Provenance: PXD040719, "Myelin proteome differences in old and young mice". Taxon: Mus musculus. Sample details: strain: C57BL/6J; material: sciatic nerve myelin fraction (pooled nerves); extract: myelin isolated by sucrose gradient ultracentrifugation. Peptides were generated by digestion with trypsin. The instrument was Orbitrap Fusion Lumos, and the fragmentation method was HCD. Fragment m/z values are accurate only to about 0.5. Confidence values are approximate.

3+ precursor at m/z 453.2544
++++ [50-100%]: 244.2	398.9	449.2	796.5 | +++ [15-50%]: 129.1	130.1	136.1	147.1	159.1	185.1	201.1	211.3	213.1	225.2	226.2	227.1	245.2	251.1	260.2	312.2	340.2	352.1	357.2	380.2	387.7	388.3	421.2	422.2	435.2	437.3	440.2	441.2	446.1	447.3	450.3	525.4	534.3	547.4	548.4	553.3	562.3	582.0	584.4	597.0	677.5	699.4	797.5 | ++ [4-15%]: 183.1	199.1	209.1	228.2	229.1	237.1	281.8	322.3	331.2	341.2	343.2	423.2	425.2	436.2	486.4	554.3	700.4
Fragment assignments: y1 147.1, y2 244.2, y3 357.2, y5 584.4, y6 699.4, y7 796.5, y7^2 398.9, b2 213.1, b3 312.2, b4 449.2, b4^2 225.2, b5 562.3, b5^2 281.8, b7^2 387.7, b8^2 437.3, y1-18 129.1, y1-17 130.1, y2-17 227.1, y3-17 340.2, a2 185.1, a5 534.3, y11^3 or a4 421.2, b4 M+1 450.3, y6 M+1 700.4, y7 M+1 797.5
Putative peptide: PDVHLPDVQLPK
Est. probability: 0.99
Modified residues: none
Calculated mass: 1356.7402 Da
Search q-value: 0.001
Source protein: Periaxin (Prx, O55103)
Neutral mass: 1356.741 Da